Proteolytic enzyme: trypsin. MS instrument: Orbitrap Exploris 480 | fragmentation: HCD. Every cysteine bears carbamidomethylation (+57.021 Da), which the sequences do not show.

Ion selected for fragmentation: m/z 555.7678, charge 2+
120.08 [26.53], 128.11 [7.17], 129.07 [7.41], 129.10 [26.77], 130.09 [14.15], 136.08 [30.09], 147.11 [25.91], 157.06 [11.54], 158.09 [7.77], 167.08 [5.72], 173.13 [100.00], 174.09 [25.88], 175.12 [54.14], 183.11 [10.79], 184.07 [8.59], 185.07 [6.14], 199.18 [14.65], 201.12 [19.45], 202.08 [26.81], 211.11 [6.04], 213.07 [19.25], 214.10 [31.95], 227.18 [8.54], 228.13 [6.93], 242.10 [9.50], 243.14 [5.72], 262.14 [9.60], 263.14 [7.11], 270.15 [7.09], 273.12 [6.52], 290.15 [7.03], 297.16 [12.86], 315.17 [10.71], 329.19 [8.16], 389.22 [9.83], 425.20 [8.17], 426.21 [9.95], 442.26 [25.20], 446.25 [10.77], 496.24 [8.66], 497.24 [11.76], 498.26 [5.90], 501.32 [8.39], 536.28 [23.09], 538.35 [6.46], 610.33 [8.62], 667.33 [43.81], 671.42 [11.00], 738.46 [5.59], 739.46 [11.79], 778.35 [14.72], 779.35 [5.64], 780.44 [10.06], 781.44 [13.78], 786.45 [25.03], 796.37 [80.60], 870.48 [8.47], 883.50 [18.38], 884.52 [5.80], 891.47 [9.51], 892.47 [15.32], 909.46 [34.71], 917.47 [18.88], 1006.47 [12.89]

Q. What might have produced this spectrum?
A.
  NSIEMFVDR (confident)

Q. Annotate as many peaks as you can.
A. {"120.08": "imm F", "158.09": "y1-NH3+", "174.09": "a2+", "175.12": "y1+", "184.07": "b2-H2O+", "202.08": "b2+", "273.12": "y2-NH3+", "290.15": "y2+", "297.16": "b3-H2O+", "315.17": "b3+", "389.22": "y3+", "536.28": "y4+", "667.33": "y5+", "778.35": "y6-H2O+", "779.35": "y6-NH3+", "796.37": "y6+", "909.46": "y7+"}